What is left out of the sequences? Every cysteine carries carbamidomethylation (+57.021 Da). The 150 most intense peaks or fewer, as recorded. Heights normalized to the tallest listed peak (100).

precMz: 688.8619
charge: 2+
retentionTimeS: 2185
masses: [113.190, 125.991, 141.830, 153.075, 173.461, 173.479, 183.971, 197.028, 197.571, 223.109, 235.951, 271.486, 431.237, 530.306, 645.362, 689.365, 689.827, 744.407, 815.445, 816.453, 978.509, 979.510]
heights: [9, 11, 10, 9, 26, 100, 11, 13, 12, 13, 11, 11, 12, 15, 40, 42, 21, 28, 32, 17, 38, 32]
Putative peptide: AVVEYADVVQAGR
Reliability: fairly high
Monoisotopic mass: 1375.7096 Da
Precursor mass error: -0.2 ppm
Explained intensity: 34%
Bonds covered: 5 of 12
Protein: Nicotinamide riboside kinase (nrk1, B6K7I1)
Residues: 99-111
Taxon: Schizosaccharomyces japonicus
Order not fixed by the main ion series: A1-E4, D7-V8, Q10-R13
Ion assignments:
y4 431.237
y5 530.306
y7 744.407
y8 815.445
y9 978.509
y8 13C 816.453
y9 13C 979.510

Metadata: The analysed material came from Schizosaccharomyces japonicus. Conditions of this sample: material: vegetative cells; genotype: parental strain (untagged); treatment: no bait (parental control); extract: streptavidin enrichment of biotinylated proteins. Digestion: trypsin. Fragment spectra were generated by HCD and measured on Orbitrap Fusion.